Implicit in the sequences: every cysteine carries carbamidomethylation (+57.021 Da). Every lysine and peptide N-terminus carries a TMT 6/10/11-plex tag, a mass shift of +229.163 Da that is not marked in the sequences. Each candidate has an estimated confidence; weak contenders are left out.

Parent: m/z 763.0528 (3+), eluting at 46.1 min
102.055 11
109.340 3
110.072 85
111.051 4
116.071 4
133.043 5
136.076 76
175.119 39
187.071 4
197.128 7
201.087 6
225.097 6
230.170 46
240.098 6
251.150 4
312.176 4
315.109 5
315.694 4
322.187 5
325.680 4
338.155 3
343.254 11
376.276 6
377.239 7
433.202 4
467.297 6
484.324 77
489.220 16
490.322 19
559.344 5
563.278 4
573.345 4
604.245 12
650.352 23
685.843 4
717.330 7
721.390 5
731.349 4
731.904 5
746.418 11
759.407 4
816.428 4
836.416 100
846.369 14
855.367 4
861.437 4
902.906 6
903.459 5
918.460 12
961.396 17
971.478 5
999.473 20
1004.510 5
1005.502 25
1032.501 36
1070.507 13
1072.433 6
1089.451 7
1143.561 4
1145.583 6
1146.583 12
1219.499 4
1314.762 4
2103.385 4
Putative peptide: LTEGEGSEIHSGDFDPVLR, high, 99%
Modified residues: only the fixed ones | Theoretical neutral mass: 2286.1331 Da | Mass error: +1.5 ppm | Taxon: Rattus norvegicus
Interpreted peaks:
ion	m/z
immonium E	102.055
immonium H	110.072
y1	175.119
whole tag	230.170
b1	343.254
y4-NH3	467.297
y4	484.324
b3	573.345
y6	746.418
b5	759.407
b6	816.428
y7	861.437
b7	903.459
y8	918.460
a8	1004.510
y9	1005.502
b8	1032.501
b9	1145.583

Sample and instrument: organism=Rattus norvegicus. The digesting enzyme was trypsin. Tandem mass spectra were obtained on Q Exactive by means of HCD fragmentation.